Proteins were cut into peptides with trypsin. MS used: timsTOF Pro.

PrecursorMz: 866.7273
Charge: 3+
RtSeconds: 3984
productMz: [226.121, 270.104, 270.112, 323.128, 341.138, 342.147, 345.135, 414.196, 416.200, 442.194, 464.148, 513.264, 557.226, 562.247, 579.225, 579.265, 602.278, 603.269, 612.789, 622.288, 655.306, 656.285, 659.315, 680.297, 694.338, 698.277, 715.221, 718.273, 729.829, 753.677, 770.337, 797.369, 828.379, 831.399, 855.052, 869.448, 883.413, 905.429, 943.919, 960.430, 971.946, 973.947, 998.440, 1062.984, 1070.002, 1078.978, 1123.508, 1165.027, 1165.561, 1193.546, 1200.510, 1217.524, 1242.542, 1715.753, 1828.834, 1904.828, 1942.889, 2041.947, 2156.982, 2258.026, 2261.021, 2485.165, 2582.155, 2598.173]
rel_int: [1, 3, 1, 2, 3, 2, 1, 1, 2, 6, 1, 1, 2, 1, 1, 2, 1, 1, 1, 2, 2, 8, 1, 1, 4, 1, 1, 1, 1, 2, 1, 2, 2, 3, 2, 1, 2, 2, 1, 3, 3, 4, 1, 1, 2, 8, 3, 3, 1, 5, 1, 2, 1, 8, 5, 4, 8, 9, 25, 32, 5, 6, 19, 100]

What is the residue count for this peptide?
It has 24 residues.

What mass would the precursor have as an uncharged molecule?
2597.160 Da, found by subtracting 1.00728 from the m/z and multiplying the difference by 3.

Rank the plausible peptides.
DPGATDVNLDGFSSVYEHPEYSAK (prob. 99%)

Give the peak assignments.
b3: 270.112
a5: 414.196
y7^2: 416.200
b5: 442.194
b6: 557.226
y9^2: 562.247
y10-17^2: 603.269
y11^2: 655.306
b7: 656.285
y6: 694.338
b8: 770.337
y23^3: 828.379
y7: 831.399
b9: 883.413
b18-18^2: 943.919
y8: 960.430
y17^2: 971.946
b10: 998.440
y19-18^2: 1070.002
y19^2: 1078.978
y9: 1123.508
y21^2: 1165.027
y22^2: 1193.546
b23-18^2: 1217.524
y15: 1715.753
y16: 1828.834
b18: 1904.828
y17: 1942.889
y18: 2041.947
y19: 2156.982
y20: 2258.026
precursor: 2598.173